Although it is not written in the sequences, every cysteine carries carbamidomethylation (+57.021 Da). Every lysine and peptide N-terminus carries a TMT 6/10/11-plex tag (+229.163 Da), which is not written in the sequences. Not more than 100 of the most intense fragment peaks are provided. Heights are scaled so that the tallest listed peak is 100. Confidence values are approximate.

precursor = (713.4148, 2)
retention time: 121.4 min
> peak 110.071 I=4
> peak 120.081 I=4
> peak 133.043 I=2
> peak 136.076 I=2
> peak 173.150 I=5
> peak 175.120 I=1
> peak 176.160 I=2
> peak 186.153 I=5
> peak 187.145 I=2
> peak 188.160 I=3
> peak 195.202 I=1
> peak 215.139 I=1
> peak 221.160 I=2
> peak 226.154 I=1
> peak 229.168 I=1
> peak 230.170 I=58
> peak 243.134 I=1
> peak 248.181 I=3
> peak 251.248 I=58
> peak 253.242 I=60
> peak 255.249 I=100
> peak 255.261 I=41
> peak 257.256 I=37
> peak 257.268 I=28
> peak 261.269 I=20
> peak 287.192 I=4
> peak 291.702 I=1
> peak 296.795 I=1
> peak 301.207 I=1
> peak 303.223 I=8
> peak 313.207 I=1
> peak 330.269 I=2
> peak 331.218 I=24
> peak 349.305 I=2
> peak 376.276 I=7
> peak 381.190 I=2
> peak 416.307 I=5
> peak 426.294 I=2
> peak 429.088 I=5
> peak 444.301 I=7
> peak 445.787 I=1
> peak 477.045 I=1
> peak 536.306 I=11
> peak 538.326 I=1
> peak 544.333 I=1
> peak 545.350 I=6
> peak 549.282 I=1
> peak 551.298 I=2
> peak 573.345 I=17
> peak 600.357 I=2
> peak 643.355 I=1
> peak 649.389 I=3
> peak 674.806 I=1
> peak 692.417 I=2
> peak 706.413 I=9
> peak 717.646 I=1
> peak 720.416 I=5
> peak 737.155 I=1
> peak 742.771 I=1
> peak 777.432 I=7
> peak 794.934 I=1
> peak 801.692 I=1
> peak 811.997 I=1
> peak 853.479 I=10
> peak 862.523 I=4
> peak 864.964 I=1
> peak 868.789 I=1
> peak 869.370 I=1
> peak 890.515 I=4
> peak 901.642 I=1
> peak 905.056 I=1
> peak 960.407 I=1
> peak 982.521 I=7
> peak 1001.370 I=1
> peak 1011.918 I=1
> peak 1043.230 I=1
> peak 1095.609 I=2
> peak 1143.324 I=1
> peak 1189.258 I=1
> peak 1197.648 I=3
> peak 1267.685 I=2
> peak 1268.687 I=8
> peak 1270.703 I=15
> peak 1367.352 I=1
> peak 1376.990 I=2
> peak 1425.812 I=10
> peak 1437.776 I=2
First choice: TIEFGLCK
Conf.: almost certain
Not ruled out: none
Modified residues: only the fixed ones
Calculated mass: 1424.8103 Da
Source protein: Phenylalanine-4-hydroxylase (A0A3Q2D4E9)
Position in protein: 353-360
Organism: Cyprinodon variegatus
Measured neutral mass: 1424.815 Da
Residues whose order the peaks leave open: none
Matched peaks: 376.28 [y1], 536.31 [y2], 649.39 [y3], 706.41 [y4], 853.48 [y5], 982.52 [y6], 1095.61 [y7], 331.22 [b1], 444.30 [b2], 573.35 [b3], 720.42 [b4], 777.43 [b5], 890.52 [b6], 426.29 [b2-H2O], 303.22 [a1], 416.31 [a2], 545.35 [a3], 692.42 [a4], 862.52 [a6], 1425.81 [p], 120.08 [imm. F], 133.04 [imm. C(cam)], 230.17 [cleaved tag]

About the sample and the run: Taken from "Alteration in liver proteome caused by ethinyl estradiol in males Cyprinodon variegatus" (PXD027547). This one is from Cyprinodon variegatus. The sample: run type: fraction series; material: liver; sex: male; TMT mix: 5 ethinyl estradiol 100 ng/L pools and 5 solvent control (DMSO) pools; time: 7 days exposure. The digest was prepared with trypsin. The instrument used was LTQ Orbitrap Elite.